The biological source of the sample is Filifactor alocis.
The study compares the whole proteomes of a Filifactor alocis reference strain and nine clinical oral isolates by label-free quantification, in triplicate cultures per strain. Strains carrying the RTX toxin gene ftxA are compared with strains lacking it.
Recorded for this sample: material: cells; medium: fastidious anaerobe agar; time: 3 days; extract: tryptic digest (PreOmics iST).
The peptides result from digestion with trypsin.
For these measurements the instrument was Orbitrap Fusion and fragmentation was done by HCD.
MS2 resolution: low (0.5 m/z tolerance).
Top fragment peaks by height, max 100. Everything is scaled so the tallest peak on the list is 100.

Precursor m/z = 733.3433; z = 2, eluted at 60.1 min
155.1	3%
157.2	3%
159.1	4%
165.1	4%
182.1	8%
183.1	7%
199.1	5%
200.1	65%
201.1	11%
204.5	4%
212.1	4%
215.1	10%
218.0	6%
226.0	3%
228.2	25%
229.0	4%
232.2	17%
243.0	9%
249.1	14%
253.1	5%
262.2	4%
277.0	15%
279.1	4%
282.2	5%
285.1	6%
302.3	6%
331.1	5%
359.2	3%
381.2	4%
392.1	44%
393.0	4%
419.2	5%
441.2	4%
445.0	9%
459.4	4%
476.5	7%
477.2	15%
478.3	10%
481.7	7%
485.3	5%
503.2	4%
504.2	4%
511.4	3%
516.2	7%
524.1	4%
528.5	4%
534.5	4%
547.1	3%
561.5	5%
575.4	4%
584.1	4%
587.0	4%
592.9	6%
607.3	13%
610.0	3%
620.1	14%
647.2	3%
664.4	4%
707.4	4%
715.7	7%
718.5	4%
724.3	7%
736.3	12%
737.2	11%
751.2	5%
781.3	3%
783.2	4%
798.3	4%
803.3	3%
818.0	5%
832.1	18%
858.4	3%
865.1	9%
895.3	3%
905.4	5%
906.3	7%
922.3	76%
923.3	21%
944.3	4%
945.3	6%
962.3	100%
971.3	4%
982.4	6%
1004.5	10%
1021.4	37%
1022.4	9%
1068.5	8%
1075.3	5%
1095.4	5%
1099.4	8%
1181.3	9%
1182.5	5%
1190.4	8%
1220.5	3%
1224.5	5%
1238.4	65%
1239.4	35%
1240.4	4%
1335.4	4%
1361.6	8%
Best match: NIGC[+57.0215]VGEEEFVGR
Posterior probability: 99%
Modifications: carbamidomethylation on C4
Calculated monoisotopic mass: 1464.6667 Da
Explained intensity: 46%
Bond coverage: 9 of 12
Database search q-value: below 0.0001
Protein match: Thioredoxin reductase (trxB, D6GPI8)
Protein positions: 117-129
Taxon: Filifactor alocis
Observed mass: 1464.672 Da
Order not fixed by the main ion series: N1-I2, E9-F10, G12-R13
Assigned peaks: y2 (232.2); y3 (331.1); y5 (607.3); y6 (736.3); y7 (865.1); y8 (922.3); y9 (1021.4); y10 (1181.3); y11 (1238.4); y11(2+) (620.1); b2 (228.2); b3 (285.1); b4 (445.0); y2-NH3 (215.1); y8-NH3 (905.4); y9-NH3 (1004.5); y11-H2O (1220.5); b9-NH3 (971.3); a2 (200.1); a5 (516.2); y8 isotope (923.3); y9 isotope (1022.4); y10 isotope (1182.5); y11 isotope (1239.4)